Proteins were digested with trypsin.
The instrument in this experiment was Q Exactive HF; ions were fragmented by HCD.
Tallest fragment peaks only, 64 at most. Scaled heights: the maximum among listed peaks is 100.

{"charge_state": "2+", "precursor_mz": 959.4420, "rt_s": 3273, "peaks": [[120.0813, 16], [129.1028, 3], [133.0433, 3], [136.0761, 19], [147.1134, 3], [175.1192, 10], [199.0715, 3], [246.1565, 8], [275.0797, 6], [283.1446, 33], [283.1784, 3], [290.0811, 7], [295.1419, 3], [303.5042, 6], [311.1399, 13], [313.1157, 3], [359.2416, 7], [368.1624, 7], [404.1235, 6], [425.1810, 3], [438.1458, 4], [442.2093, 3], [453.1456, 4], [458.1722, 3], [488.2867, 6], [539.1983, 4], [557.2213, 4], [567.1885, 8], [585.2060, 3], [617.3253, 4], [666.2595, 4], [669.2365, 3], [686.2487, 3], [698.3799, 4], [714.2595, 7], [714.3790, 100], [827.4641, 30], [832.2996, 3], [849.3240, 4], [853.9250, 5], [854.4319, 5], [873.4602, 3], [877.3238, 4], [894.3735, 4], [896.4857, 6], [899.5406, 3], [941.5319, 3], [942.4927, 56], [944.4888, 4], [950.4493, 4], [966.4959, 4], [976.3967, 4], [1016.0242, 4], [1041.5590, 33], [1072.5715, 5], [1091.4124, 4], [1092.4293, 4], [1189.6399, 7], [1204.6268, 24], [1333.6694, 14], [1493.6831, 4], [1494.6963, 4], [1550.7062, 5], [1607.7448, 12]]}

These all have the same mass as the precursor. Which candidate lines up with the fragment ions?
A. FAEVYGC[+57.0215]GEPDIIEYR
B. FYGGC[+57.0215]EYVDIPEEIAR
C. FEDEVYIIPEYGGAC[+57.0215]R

Choice B (FYGGC[+57.0215]EYVDIPEEIAR). Tally of matched b and y ions: 1 for A, 22 for B and 1 for C.

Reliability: 0.99
Assignments:
y6 714.38
y8 942.49
a2 283.14
y9 1041.56
y7 827.46
y10 1204.63
immonium Y 136.08
immonium F 120.08
y11 1333.67
b2 311.14
y14 1607.74
y1 175.12
y2 246.16
int. C[+57.0215]E 290.08
b3 368.16
y3 359.24
b6 714.26
y4 488.29
int. GGC[+57.0215] 275.08
int. GGC[+57.0215]E 404.12
y13 1550.71
b7 877.32
a5 557.22
y12 13C 1494.70
y5 617.33
b9 1091.41
y12 1493.68
b8 976.40
int. C[+57.0215]EY 453.15
a7 849.32
parent-H2O 2+ 950.45
int. YGGC[+57.0215] 438.15
immonium C(cam) 133.04
b4 425.18
b5 585.21